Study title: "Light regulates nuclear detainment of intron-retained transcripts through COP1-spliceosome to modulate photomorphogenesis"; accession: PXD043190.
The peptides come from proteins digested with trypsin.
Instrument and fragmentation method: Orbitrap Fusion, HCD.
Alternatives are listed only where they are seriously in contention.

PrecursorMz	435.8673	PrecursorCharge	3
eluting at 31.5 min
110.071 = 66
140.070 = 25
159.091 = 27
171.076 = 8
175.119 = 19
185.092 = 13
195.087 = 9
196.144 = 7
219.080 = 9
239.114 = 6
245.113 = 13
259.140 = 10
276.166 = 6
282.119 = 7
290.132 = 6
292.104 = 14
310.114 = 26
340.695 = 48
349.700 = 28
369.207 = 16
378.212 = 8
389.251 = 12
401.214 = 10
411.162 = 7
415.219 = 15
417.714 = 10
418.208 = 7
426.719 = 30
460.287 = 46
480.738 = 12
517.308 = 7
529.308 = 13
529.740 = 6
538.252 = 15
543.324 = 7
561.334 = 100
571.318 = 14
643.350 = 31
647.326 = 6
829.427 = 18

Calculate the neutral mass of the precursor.
1304.580 Da, found by subtracting 1.00728 from the m/z and multiplying the difference by 3.

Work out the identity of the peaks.
159.091 imm(W)
245.113 y2
401.214 y3
415.219 y6++
480.738 y7++
529.308 y4
529.740 y8-NH3++
538.252 y8++
643.350 y5
829.427 y6

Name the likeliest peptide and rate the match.
#1 ETDMWNKRPE 99%

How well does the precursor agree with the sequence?
The mass error is -1.4 ppm, as the calculated m/z is 435.8679.

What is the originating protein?
Nucleic acid-binding protein (MGN6.19, F4JXC2), residues 198 to 207; it is shared, with other genes numbering 5.